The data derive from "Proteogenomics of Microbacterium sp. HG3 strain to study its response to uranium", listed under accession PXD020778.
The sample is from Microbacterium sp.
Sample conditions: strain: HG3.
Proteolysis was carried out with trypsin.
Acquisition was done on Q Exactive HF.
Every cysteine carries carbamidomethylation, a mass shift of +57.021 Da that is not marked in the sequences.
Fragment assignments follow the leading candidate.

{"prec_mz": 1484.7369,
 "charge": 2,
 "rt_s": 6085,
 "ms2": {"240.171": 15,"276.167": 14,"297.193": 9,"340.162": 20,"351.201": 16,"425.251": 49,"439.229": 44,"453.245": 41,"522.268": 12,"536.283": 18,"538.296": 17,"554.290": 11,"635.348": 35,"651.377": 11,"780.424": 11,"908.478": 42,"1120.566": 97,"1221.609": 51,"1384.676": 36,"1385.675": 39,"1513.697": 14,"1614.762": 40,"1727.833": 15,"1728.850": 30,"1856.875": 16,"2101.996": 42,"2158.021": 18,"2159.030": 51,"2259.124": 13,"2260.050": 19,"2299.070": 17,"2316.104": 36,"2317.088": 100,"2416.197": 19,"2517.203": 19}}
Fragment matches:
| m/z | ion |
|---|---|
| 276.167 | y2 |
| 439.229 | y3 |
| 538.296 | y4 |
| 651.377 | y5 |
| 780.424 | y6 |
| 908.478 | y7 |
| 1120.566 | y9 |
| 1221.609 | y10 |
| 1384.676 | y11 |
| 1513.697 | y12 |
| 1614.762 | y13 |
| 1727.833 | y14 |
| 1856.875 | y15 |
| 2158.021 | y18 |
| 2259.124 | y19 |
| 2316.104 | y20 |
| 340.162 | b5 |
| 453.245 | b6 |
| 554.290 | b7 |
| 2299.070 | y20-NH3 |
| 536.283 | b7-H2O |
| 635.348 | b8-H2O |
| 425.251 | a6 |
| 1385.675 | y11 13C |
| 1728.850 | y14 13C |
ID: AGGPGITVGTGPFELTEYTPDQEIVYTR
Probability correct: 0.99
Could also be: nothing close
PTMs: none
Elemental formula: C133H202N32O45
Precursor mass error: +3.1 ppm
Neutral mass: 2967.459 Da
Order taken from the database: A1-G5, G11-F13, P20-D21, T27-R28